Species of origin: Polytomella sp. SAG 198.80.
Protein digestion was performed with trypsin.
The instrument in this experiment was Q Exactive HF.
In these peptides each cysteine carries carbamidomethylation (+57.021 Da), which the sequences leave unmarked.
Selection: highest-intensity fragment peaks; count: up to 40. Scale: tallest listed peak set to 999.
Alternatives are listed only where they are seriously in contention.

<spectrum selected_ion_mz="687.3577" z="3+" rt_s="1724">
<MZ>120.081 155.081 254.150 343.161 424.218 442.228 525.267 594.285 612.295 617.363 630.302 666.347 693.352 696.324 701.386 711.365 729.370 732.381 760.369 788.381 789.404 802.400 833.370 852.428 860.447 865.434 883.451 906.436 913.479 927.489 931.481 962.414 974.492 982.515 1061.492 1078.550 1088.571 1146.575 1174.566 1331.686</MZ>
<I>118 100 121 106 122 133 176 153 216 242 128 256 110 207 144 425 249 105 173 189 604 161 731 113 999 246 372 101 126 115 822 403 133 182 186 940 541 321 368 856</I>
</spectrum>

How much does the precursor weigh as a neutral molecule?
A neutral mass of 2059.051 Da follows from (m/z − 1.00728) × 3.

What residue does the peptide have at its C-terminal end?
Lysine, i.e. K.

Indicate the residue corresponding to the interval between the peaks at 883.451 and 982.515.
The gap equals 99.064 and corresponds to valine (V), which has a residue mass of 99.068.

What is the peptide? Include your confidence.
  PGSTVTSVPGVFAAGDVQDKK - firm, 99%

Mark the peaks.
120.081 [Imm-F], 155.081 [b2], 254.150 [int VPG], 343.161 [b4], 424.218 [b5-18], 442.228 [b5], 525.267 [b6-18], 612.295 [b7-18], 617.363 [y5], 630.302 [b7], 666.347 [y13(2+)], 711.365 [b8-18], 729.370 [b8], 732.381 [y6], 789.404 [y7], 860.447 [y8], 865.434 [b10-18], 883.451 [b10], 913.479 [y9-18], 931.481 [y9], 982.515 [b11], 1078.550 [y10], 1331.686 [y13]

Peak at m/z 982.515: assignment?
m/z 982.515 is due to b11, that is, the first 11 residues (PGSTVTSVPGV), charge 1+.

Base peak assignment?
The peak at m/z 860.447 belongs to y8, i.e. the last 8 residues (AGDVQDKK), charge 1+.

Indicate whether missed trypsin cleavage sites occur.
Count: 1. Location: after K20.

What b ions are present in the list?
b2, b4, b5, b7, b8, b10 and b11.